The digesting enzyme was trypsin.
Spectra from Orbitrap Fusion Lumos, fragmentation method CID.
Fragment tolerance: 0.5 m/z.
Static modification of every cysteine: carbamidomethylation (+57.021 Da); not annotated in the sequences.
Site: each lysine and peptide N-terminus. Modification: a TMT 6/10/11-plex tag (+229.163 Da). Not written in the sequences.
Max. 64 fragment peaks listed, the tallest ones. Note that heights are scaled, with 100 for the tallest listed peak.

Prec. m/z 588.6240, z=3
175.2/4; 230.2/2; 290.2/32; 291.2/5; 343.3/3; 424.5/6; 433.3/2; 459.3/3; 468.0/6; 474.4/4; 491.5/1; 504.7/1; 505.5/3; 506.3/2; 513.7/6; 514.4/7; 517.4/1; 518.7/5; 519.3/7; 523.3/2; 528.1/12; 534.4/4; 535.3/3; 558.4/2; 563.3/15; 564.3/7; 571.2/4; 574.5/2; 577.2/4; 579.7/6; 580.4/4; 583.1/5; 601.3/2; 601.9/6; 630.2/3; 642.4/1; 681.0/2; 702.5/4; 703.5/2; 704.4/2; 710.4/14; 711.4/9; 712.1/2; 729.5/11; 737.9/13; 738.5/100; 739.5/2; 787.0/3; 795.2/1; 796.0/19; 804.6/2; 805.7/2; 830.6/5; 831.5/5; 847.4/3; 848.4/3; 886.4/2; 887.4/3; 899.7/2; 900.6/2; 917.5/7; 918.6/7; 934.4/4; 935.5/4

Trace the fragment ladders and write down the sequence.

Precursor at m/z 588.6240 and 3+, hence neutral mass 1762.850 Da.

Series: y; read from: C-terminus; start: water plus a proton (19.018):
y1 175.2: +156.2 = R
y2 290.2: +115.0 = D
y? 563.3: +273.1 = possibly C(+57.02) + L/I, or S + W
y? 710.4: +147.1 = F
y? 847.4: +137.0 = H
y? 934.4: +87.0 = S
MH+ exceeds the last y ion by 829.5, corresponding to an unassigned stretch

b ions: N-terminus first, starting mass one proton (1.007):
b1 343.3: +342.3 = L/I with the terminal +229.16
b2 474.4: +131.1 = M
b4 702.5: +228.1 = possibly D + L/I, or E + V, or M + P, or N + N
b5 830.6: +128.1 = Q
b6 917.5: +86.9 = S

Sequence with mass gaps: LM[228.1]QSHF[273.1]DR. L is written for L/I.

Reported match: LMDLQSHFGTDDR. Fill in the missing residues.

228.1 Da is DL, whose residues add up to 228.111.
273.1 Da is GTD, whose residues add up to 273.096.
The peptide's calculated mass is 1762.851 Da.

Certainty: 99%
Fragment annotation: [(175.2, "y(1)"), (290.2, "y(2)"), (563.3, "y(5)"), (710.4, "y(6)"), (847.4, "y(7)"), (424.5, "y(7)^2"), (934.4, "y(8)"), (343.3, "b(1)"), (474.4, "b(2)"), (702.5, "b(4)"), (830.6, "b(5)"), (917.5, "b(6)"), (528.1, "b(7)^2"), (737.9, "b(11)^2"), (564.3, "y(5) iso1"), (703.5, "b(4) iso1")]